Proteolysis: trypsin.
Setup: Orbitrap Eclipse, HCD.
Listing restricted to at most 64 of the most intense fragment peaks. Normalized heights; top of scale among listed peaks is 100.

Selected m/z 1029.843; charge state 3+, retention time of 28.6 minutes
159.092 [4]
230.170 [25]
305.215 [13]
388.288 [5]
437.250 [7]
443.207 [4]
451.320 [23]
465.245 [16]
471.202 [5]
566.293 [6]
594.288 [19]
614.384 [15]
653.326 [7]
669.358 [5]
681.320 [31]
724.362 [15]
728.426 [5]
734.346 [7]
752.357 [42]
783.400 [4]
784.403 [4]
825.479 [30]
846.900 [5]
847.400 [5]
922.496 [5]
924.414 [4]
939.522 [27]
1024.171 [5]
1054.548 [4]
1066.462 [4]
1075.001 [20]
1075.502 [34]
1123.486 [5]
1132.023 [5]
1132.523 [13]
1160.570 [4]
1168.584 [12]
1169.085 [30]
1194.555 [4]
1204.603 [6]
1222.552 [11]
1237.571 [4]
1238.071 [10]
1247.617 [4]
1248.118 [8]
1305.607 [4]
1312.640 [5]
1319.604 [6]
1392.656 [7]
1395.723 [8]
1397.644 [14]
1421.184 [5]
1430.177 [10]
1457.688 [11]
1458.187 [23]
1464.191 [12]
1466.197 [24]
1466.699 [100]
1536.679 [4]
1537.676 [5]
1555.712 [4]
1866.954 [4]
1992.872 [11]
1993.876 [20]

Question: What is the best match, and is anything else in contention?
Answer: [TMTpro]-C[Carbamidomethyl]ESAPGC[Carbamidomethyl]GVWQRPMIDNPNYK[TMTpro]
ID confidence: high

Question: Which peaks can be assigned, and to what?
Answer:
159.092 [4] [immonium W]
230.170 [25] [none]
305.215 [13] [whole tag]
388.288 [5] [none]
437.250 [7] [a1]
443.207 [4] [none]
451.320 [23] [y1]
465.245 [16] [b1]
471.202 [5] [int(PGC[Carbamidomethyl]GV)]
566.293 [6] [a2]
594.288 [19] [b2]
614.384 [15] [y2]
653.326 [7] [a3]
669.358 [5] [none]
681.320 [31] [b3]
724.362 [15] [a4]
728.426 [5] [y3]
734.346 [7] [b4-18]
752.357 [42] [b4]
783.400 [4] [none]
784.403 [4] [none]
825.479 [30] [y4]
846.900 [5] [b12(2+)]
847.400 [5] [b12(2+) M+1]
922.496 [5] [y5-17]
924.414 [4] [none]
939.522 [27] [y5]
1024.171 [5] [precursor-17(3+)]
1054.548 [4] [y6]
1066.462 [4] [b7]
1075.001 [20] [b16(2+)]
1075.502 [34] [b16(2+) M+1]
1123.486 [5] [b8]
1132.023 [5] [b17(2+)]
1132.523 [13] [b17(2+) M+1]
1160.570 [4] [none]
1168.584 [12] [y17(2+)]
1169.085 [30] [y17(2+) M+1]
1194.555 [4] [a9]
1204.603 [6] [none]
1222.552 [11] [b9]
1237.571 [4] [b19(2+)]
1238.071 [10] [b19(2+) M+1]
1247.617 [4] [y19(2+)]
1248.118 [8] [y19(2+) M+1]
1305.607 [4] [none]
1312.640 [5] [none]
1319.604 [6] [none]
1392.656 [7] [none]
1395.723 [8] [y9]
1397.644 [14] [none]
1421.184 [5] [none]
1430.177 [10] [none]
1457.688 [11] [none]
1458.187 [23] [none]
1464.191 [12] [none]
1466.197 [24] [none]
1466.699 [100] [none]
1536.679 [4] [b11]
1537.676 [5] [b11 M+1]
1555.712 [4] [none]
1866.954 [4] [none]
1992.872 [11] [none]
1993.876 [20] [none]